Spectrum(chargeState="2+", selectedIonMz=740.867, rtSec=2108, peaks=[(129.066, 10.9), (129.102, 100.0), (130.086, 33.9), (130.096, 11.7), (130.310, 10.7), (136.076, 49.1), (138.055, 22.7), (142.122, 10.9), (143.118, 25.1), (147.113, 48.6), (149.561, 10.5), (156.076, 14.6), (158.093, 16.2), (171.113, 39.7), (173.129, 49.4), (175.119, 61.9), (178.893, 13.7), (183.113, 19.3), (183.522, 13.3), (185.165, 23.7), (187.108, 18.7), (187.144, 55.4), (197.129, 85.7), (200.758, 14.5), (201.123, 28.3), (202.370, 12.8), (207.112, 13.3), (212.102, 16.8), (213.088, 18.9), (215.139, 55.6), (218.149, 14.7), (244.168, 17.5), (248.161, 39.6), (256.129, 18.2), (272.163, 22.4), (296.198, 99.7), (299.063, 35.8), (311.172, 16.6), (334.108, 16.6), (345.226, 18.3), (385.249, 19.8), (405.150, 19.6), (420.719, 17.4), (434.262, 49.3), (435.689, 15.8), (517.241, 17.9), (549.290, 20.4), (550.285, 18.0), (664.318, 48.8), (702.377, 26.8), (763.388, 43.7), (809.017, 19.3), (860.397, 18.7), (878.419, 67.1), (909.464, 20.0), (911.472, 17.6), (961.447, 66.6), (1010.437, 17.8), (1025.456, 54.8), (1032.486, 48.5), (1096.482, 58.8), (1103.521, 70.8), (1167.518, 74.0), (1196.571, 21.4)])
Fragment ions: 129.10 y1-H2O, 130.09 y1-NH3, 143.12 int VA-CO, 147.11 y1, 171.11 int VA, 173.13 int TV-CO, 183.11 int TV-H2O, 187.11 int SV, 187.14 a2, 197.13 b2-H2O, 201.12 int TV, 215.14 b2, 248.16 y2, 272.16 int TVA, 296.20 b3-H2O, 334.11 int AM(ox)N(deam), 385.25 b4, 434.26 y4, 549.29 y5, 664.32 y6, 763.39 y7, 860.40 y8-H2O, 878.42 y8, 961.45 y9-CH4SO, 1025.46 y9, 1032.49 y10-CH4SO, 1096.48 y10, 1103.52 y11-CH4SO, 1167.52 y11
Assignment: LTVAAM(ox)N(deam)VN(deam)DSVTK
Confidence in the match: confident
Modified residues: oxidation on M6, deamidation on N7 and deamidation on N9
Intensity explained: 67%
Cleavages seen: 11 of 13
Observed mass: 1479.719 Da

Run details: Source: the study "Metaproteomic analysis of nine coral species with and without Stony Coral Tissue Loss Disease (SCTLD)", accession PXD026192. Recorded for this sample: organism: Pseudodiploria clivosa; material: coral nubbin (tissue with skeleton). Digestion enzyme: trypsin. Instrument for these spectra: Orbitrap Fusion Lumos.